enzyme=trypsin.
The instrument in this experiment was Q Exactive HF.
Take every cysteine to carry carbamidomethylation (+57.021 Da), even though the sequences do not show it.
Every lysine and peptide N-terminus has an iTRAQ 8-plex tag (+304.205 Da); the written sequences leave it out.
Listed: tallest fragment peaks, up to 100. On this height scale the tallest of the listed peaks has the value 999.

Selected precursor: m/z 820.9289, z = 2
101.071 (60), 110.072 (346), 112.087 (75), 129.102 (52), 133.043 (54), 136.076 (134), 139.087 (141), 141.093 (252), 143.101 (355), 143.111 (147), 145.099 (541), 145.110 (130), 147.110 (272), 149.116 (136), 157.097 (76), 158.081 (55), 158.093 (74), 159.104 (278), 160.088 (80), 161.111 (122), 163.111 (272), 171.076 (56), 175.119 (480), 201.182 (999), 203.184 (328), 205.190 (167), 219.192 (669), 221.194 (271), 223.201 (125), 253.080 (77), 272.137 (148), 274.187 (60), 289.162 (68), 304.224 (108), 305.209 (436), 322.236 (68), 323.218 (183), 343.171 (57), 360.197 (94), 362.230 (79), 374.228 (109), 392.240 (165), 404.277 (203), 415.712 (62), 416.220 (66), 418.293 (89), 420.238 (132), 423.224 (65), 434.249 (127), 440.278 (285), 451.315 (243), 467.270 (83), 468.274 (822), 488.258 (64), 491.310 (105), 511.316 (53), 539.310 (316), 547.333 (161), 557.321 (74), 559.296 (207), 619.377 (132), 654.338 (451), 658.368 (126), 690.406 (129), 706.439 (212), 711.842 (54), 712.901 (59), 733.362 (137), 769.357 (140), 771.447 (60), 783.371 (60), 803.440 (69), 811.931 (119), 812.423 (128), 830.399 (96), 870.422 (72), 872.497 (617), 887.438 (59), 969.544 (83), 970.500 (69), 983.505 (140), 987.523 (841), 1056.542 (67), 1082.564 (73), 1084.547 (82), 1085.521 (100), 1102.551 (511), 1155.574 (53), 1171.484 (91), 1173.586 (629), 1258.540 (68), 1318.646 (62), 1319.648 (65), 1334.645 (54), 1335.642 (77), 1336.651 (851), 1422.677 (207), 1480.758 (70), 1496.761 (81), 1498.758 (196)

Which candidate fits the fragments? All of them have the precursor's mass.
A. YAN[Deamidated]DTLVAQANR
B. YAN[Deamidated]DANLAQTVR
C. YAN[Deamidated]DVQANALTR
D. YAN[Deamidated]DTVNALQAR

Answer: A, YAN[Deamidated]DTLVAQANR. Matched ions (b and y): 18 for A, 10 for B, 9 for C and 11 for D.

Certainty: firm
Ions assigned:
101.071,immonium Q
112.087,immonium R-NH3
136.076,immonium Y
158.093,y1-NH3
175.119,y1
272.137,y2-NH3
289.162,y2
343.171,y3-NH3
360.197,y3
440.278,a1
468.274,b1
488.258,y4
511.316,a2
539.310,b2
559.296,y5
654.338,b3
658.368,y6
769.357,b4
771.447,y7
811.931,precursor-H2O(2+)
812.423,precursor-NH3(2+)
870.422,b5
872.497,y8
970.500,y9-NH3
983.505,b6
987.523,y9
1082.564,b7
1084.547,y10-H2O
1085.521,y10-NH3
1102.551,y10
1155.574,y11-H2O
1173.586,y11